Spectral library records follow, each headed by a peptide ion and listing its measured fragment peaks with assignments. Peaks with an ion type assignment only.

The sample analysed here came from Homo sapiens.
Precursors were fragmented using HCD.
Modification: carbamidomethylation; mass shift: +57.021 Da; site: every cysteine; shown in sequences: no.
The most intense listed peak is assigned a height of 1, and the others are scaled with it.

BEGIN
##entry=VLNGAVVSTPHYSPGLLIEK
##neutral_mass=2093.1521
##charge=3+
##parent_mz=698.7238
# m/z | Relative intensity | label
110.072 | 0.03 | imm. H
129.102 | 0.08 | y1-H2O
130.086 | 0.06 | y1-NH3
136.075 | 0.15 | imm. Y
147.113 | 0.11 | y1
172.071 | 0.11 | internal-NG
185.164 | 1.00 | a2
213.159 | 0.40 | b2
228.134 | 0.15 | internal-LN
235.121 | 0.11 | internal-PH
243.109 | 0.34 | internal-NGA
258.145 | 0.10 | y2-H2O
276.155 | 0.14 | y2
327.201 | 0.06 | b3
342.176 | 0.27 | internal-NGAV
389.239 | 0.12 | y3
438.234 | 0.07 | b5-NH3
455.260 | 0.07 | b5
502.323 | 0.03 | y4
578.820 | 0.15 | y10++
627.348 | 0.24 | y11++
677.871 | 0.06 | y12++
721.387 | 0.13 | y13++
769.481 | 0.18 | y7
770.922 | 0.29 | y14++
820.451 | 0.26 | y15++
855.970 | 0.07 | y16++
856.506 | 0.15 | y8
884.484 | 0.22 | y17++
932.995 | 0.08 | y18-NH3++
941.504 | 0.45 | y18++
998.052 | 0.04 | y19++
1019.571 | 0.15 | y9
1253.693 | 0.30 | y11
END
Probability correct: 99%

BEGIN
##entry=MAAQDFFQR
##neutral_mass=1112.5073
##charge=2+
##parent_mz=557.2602
# m/z | Relative intensity | label
101.071 | 0.35 | imm. Q
104.053 | 0.60 | imm. M
115.087 | 0.12 | internal-AA-CO
120.081 | 0.54 | imm. F
143.081 | 0.09 | internal-AA
175.090 | 0.93 | a2
175.119 | 0.66 | y1
200.103 | 0.11 | internal-AQ
203.085 | 0.72 | b2
274.122 | 0.24 | b3
286.150 | 0.22 | y2-NH3
303.176 | 0.12 | y2
315.131 | 0.08 | internal-AQD
411.697 | 0.24 | y6-H2O++
450.243 | 0.30 | y3
597.315 | 0.62 | y4
712.341 | 0.88 | y5
823.373 | 0.26 | y6-NH3
840.401 | 0.51 | y6
911.440 | 1.00 | y7
982.474 | 0.54 | y8
END
Probability correct: 99%

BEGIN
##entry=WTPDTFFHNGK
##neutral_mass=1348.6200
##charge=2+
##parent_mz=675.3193
# m/z | Relative intensity | label
110.071 | 0.09 | imm. H
120.081 | 0.22 | imm. F
129.102 | 0.21 | y1-H2O
130.087 | 0.06 | y1-NH3
159.092 | 0.36 | imm. W
185.092 | 0.27 | internal-PD-CO
204.135 | 0.21 | y2
213.087 | 0.35 | internal-PD
252.109 | 0.29 | internal-HN
260.140 | 0.28 | a2
285.133 | 0.08 | internal-FH
288.136 | 0.35 | b2
296.125 | 0.19 | internal-TPD-H2O
301.150 | 0.10 | y3-NH3
314.135 | 0.29 | internal-TPD
318.179 | 0.44 | y3
416.712 | 0.07 | y7-H2O++
437.226 | 0.10 | y4-H2O
438.213 | 0.10 | y4-NH3
455.237 | 0.51 | y4
474.220 | 0.06 | y8-H2O++
522.750 | 0.08 | y9-H2O++
531.755 | 0.56 | y9++
585.276 | 0.09 | y5-NH3
602.305 | 0.64 | y5
745.331 | 0.09 | internal-PDTFFH
749.371 | 0.38 | y6
833.400 | 0.07 | y7-NH3
850.421 | 0.62 | y7
947.435 | 0.11 | y8-H2O
965.458 | 0.35 | y8
1044.493 | 0.07 | y9-H2O
1062.503 | 1.00 | y9
END
Probability correct: 99%

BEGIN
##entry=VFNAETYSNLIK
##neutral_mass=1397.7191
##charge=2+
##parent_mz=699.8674
# m/z | Relative intensity | label
120.081 | 0.62 | imm. F
129.102 | 0.21 | y1-H2O
130.086 | 0.12 | y1-NH3
136.076 | 0.12 | imm. Y
147.113 | 0.23 | y1
158.093 | 0.13 | internal-NA-CO
186.087 | 0.14 | internal-NA
202.083 | 0.06 | internal-SN
219.149 | 1.00 | a2
237.124 | 0.05 | internal-TY-CO
247.144 | 0.43 | b2
260.197 | 0.14 | y2
262.119 | 0.28 | internal-FN
265.119 | 0.06 | internal-TY
315.130 | 0.12 | internal-NAE
315.167 | 0.11 | internal-SNL
333.156 | 0.07 | internal-FNA
361.187 | 0.27 | b3
365.147 | 0.06 | internal-YSN
373.281 | 0.08 | y3
416.176 | 0.08 | internal-NAET
432.226 | 0.06 | b4
478.231 | 0.08 | internal-YSNL
487.324 | 0.16 | y4
561.271 | 0.05 | b5
574.356 | 0.26 | y5
737.419 | 0.18 | y6
838.467 | 0.36 | y7
949.495 | 0.07 | y8-H2O
967.508 | 0.28 | y8
1038.545 | 0.23 | y9
1135.563 | 0.12 | y10-NH3
1152.588 | 0.25 | y10
END
Probability correct: 99%

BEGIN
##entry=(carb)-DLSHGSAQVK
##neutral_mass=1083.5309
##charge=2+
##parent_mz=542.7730
# m/z | Relative intensity | label
84.045 | 0.22 | imm. Q-NH3
84.082 | 0.56 | imm. K-NH3
86.097 | 0.98 | imm. L/I
101.072 | 0.23 | imm. Q
110.072 | 1.00 | imm. H
129.103 | 0.79 | y1-H2O
130.086 | 0.55 | y1-NH3
131.045 | 0.06 | a1
147.113 | 0.78 | y1
159.040 | 0.08 | b1
173.129 | 0.07 | internal-LS-CO
195.088 | 0.08 | internal-HG
197.104 | 0.08 | internal-SH-CO
200.103 | 0.07 | internal-AQ
201.123 | 0.25 | internal-LS
225.099 | 0.17 | internal-SH
228.171 | 0.07 | y2-H2O
246.181 | 0.28 | y2
258.145 | 0.09 | y5-NH3++
272.124 | 0.24 | b2
287.134 | 0.05 | internal-SAQ
344.156 | 0.12 | internal-GSAQ
357.214 | 0.05 | y3-NH3
363.698 | 0.55 | y7++
374.239 | 0.05 | y3
407.214 | 0.26 | y8++
445.277 | 0.08 | y4
463.754 | 0.06 | y9++
478.203 | 0.07 | b4-H2O
496.214 | 0.06 | b4
532.308 | 0.09 | y5
553.236 | 0.06 | b5
589.330 | 0.56 | y6
640.268 | 0.08 | b6
693.291 | 0.08 | b7-H2O
711.302 | 0.12 | b7
726.390 | 0.25 | y7
813.424 | 0.15 | y8
839.365 | 0.16 | b8
END
Probability correct: 99%

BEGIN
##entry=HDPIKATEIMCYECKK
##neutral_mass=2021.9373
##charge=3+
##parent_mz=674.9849
# m/z | Relative intensity | label
102.056 | 0.09 | imm. E
110.072 | 0.87 | imm. H
129.102 | 1.00 | y1-H2O
130.086 | 0.21 | y1-NH3
133.043 | 0.27 | imm. C(cam)
136.076 | 0.38 | imm. Y
147.113 | 0.31 | y1
235.083 | 0.05 | b2-H2O
253.093 | 0.96 | b2
262.086 | 0.05 | internal-EC-CO
289.132 | 0.10 | internal-CK
290.081 | 0.08 | internal-EC
339.239 | 0.04 | internal-PIK
435.236 | 0.17 | y3
446.730 | 0.09 | b8++
463.230 | 0.10 | b4
668.988 | 0.08 | prec-H2O+++
727.337 | 0.10 | y5
885.932 | 0.32 | y14++
887.378 | 0.24 | y6
1018.413 | 0.29 | y7
1131.491 | 0.11 | y8
1361.576 | 0.08 | y10
1432.615 | 0.05 | y11
END
Probability correct: 99%